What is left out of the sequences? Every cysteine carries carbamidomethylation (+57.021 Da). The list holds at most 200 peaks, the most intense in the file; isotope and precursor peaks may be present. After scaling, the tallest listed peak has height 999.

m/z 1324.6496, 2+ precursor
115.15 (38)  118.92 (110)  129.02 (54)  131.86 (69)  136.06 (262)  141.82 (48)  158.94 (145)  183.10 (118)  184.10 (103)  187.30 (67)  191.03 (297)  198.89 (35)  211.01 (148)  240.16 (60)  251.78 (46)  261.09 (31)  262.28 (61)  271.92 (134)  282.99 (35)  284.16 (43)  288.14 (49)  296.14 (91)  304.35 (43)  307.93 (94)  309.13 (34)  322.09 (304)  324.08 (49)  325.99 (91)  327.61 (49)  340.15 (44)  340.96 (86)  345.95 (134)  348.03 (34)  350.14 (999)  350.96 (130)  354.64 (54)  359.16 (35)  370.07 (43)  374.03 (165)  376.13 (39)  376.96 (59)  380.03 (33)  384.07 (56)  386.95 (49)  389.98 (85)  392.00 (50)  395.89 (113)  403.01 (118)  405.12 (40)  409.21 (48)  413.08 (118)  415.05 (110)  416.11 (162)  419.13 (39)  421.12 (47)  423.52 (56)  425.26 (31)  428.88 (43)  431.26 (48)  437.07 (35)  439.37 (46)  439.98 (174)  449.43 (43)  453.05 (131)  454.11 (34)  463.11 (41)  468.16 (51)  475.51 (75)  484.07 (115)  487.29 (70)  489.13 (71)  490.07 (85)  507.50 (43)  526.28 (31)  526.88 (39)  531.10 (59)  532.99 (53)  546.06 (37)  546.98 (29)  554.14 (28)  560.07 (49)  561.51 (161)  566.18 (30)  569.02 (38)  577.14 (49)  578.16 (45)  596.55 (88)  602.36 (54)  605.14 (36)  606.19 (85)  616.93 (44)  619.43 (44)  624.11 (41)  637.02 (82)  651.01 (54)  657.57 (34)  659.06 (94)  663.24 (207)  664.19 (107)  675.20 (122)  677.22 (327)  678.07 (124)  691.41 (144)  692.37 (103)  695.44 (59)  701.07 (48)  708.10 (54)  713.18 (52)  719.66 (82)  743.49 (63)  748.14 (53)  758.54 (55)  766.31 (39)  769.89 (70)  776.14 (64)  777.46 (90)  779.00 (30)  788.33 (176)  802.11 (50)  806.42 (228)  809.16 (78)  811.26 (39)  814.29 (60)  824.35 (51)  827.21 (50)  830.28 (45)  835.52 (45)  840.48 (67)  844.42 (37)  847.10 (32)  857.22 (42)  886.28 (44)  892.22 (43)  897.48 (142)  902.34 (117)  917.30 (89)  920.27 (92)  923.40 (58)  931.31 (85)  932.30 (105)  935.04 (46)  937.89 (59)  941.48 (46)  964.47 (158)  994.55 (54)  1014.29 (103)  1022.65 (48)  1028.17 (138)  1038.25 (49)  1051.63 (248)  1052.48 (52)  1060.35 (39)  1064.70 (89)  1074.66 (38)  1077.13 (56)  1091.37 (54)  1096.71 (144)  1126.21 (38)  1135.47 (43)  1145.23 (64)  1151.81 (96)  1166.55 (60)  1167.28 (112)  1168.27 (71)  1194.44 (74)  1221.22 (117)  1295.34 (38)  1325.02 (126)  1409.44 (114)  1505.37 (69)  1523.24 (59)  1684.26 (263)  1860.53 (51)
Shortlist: {"YWLDPLPIELIEDMNEPIYER": "90%"}
Monoisotopic mass: 2647.2880 Da | Error: -1.3 ppm | Bond coverage: 10 of 20 | Protein: Protein virilizer (vir, Q9W1R5) | Protein positions: 1631-1651
Peaks accounted for:
| m/z | ion |
|---|---|
| 158.94 | immonium W |
| 304.35 | y2 |
| 322.09 | a2 |
| 350.14 | b2 |
| 350.96 | b2 13C |
| 463.11 | b3 |
| 675.20 | b5 |
| 677.22 | y5 |
| 678.07 | y5 13C |
| 788.33 | b6 |
| 806.42 | y6 |
| 902.34 | y7-H2O |
| 920.27 | y7 |
| 1051.63 | y8 |
| 1052.48 | y8 13C |
| 1166.55 | y9 |

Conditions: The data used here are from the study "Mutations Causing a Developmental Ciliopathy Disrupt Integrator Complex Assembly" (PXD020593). The study covers Drosophila melanogaster and Homo sapiens. Peptides were generated by digestion with trypsin. The experiment used Orbitrap Fusion as its mass spectrometer. Fragment m/z values are accurate only to about 0.5.